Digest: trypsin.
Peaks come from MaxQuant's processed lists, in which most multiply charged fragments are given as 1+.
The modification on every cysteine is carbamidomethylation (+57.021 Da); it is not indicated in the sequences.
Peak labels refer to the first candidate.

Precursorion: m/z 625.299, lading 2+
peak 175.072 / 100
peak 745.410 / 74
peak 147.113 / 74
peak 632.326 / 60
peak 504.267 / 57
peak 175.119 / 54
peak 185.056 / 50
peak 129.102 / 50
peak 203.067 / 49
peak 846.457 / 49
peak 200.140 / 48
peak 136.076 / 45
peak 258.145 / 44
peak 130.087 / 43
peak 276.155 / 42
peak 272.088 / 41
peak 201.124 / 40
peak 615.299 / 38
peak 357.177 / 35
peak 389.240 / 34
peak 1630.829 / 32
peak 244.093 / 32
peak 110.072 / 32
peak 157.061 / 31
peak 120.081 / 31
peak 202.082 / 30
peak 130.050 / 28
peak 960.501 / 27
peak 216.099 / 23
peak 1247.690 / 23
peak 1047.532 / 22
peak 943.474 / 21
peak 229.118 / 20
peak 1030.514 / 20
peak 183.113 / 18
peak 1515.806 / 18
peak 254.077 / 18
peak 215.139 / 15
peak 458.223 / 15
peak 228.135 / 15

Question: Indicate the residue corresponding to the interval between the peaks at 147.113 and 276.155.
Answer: The gap comes to 129.042. The residue that fits is glutamate (E), residue mass 129.043.

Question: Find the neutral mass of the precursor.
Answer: With 1.00728 as the proton mass, (m/z − 1.00728) × 2 = 1248.583 Da.

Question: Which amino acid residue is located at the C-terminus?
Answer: Lysine [K].

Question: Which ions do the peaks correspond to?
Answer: y1 +K at 147.11, y2 +E at 276.16, y3 +I at 389.24, y4 +D at 504.27, y5 +Q at 632.33, y6 +L at 745.41, y7 +T at 846.46, y8 +N at 960.50, y9 +S at 1047.53, b2 +DS at 203.07, y1-H2O at 129.10, y1-NH3 at 130.09, y2-H2O at 258.15, y5-NH3 at 615.30, y8-NH3 at 943.47, y9-NH3 at 1030.51, b2-H2O at 185.06, b3-H2O at 272.09, a2 at 175.07, internal-DI-CO at 201.12, internal-SN at 202.08, internal-TL at 215.14, internal-NT at 216.10, internal-DI at 229.12, internal-QD at 244.09, internal-LQD at 357.18, internal-TLQD at 458.22

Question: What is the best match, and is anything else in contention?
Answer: DSSNTLQDIEK
How sure: high, 99%

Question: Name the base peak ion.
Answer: The ion a2 accounts for m/z 175.072: the first 2 residues (DS), charge 1+, minus CO.

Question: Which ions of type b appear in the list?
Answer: b2.

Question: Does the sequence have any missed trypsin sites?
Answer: No.